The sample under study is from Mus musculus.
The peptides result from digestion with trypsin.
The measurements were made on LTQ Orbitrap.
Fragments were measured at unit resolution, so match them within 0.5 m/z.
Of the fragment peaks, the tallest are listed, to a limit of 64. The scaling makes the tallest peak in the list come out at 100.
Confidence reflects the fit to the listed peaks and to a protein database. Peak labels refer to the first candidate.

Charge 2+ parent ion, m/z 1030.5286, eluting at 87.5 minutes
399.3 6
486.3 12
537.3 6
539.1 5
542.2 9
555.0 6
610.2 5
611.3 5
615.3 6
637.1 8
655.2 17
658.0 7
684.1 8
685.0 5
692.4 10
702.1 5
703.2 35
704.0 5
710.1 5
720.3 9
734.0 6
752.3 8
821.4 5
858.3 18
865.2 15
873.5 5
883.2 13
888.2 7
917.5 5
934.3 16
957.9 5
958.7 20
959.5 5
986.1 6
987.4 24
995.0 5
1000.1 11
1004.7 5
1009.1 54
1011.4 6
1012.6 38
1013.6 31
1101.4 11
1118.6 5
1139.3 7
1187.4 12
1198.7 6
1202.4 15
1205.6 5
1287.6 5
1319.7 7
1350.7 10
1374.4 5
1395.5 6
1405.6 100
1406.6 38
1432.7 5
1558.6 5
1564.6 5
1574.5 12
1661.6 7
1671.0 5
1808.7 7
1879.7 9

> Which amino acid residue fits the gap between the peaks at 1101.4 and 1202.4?
Peak-to-peak difference 101.0; matches threonine (T), residue mass 101.0.

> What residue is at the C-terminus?
That is arginine (R).

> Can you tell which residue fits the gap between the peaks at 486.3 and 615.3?
Taking the difference yields 129.0, in agreement with glutamate (E), residue mass 129.0.

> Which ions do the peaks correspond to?
y4: 486.3
y5: 615.3
y7: 858.3
y8: 959.5
y10: 1187.4
y11: 1350.7
b8: 710.1
b9: 873.5
b11: 1101.4
b12: 1202.4
b15: 1574.5
b17: 1808.7
b18: 1879.7
y12-17: 1432.7
b8-18: 692.4

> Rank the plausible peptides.
GAQAAIVVYDITNEESFAR[Label:13C(6)] (confidence 90%)

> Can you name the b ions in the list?
b8, b9, b11, b12, b15, b17 and b18.

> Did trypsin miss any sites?
Count: 0.

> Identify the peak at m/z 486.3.
At m/z 486.3 the ion is y4, which denotes the last 4 residues (SFAR), charge 1+.